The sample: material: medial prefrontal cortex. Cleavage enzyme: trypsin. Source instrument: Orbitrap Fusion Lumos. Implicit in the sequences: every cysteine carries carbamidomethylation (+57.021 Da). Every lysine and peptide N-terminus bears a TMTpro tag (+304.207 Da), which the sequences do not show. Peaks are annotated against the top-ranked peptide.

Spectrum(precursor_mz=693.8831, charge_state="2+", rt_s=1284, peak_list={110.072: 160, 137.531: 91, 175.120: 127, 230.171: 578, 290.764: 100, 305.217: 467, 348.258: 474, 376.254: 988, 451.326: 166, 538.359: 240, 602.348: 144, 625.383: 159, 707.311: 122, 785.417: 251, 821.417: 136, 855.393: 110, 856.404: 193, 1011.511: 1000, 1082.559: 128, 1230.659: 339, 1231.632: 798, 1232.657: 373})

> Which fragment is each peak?
ion	m/z
y1 +K	451.33
y2 +S	538.36
y3 +S	625.38
y4 +C	785.42
y6 +PE	1011.51
b1 +A	376.25
b3 +PE	602.35
a1	348.26
cleaved tag	305.22

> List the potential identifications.
APECSSK
Confidence in the match: firm
Other contenders: none in contention

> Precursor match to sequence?
The calculated m/z comes out at 693.8808, for an error of +3.4 ppm.

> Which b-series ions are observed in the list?
b1 and b3.

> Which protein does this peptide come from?
Guided entry of tail-anchored proteins factor CAMLG (Camlg, P49070), residues 118 to 124.